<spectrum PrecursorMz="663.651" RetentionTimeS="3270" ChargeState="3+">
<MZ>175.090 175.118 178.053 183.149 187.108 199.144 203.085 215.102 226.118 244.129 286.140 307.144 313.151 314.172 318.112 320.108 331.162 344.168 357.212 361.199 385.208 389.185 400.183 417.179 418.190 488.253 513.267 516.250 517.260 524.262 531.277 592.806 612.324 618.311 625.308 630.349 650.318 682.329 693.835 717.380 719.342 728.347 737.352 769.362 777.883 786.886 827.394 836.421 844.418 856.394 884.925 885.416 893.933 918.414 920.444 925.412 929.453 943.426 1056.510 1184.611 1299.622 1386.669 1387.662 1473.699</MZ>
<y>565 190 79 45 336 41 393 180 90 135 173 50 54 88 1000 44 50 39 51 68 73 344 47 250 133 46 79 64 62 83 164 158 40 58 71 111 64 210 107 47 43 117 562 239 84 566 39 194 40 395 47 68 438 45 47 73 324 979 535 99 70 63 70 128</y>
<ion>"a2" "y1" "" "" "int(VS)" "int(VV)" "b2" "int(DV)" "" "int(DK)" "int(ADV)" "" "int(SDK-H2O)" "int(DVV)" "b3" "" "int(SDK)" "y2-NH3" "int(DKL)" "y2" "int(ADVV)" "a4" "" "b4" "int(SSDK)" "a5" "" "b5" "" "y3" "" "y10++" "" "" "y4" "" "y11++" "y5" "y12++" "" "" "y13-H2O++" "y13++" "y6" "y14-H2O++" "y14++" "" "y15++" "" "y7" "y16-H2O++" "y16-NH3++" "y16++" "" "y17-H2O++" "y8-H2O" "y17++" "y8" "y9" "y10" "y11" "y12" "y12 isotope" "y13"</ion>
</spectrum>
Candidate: MADVVSSDKLSSSGTYWR
How sure: confident
Elemental formula: C85H133N23O30S
Intensity explained: 90%
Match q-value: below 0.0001
Source protein: protochlorophyllide reductase (POR, D8LBZ8)
Location: 337-354
Neutral mass: 1987.931 Da
Residues whose order the peaks leave open: none

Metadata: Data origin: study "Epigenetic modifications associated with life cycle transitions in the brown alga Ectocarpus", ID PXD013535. The sample material stems from Ectocarpus siliculosus. The sample: strain: Ec32; material: histones from isolated nuclei; extract: acid-extracted histones, SDS-PAGE gel band, protease digest. Peptides were generated by digestion with trypsin. Measured on Q Exactive HF-X (HCD).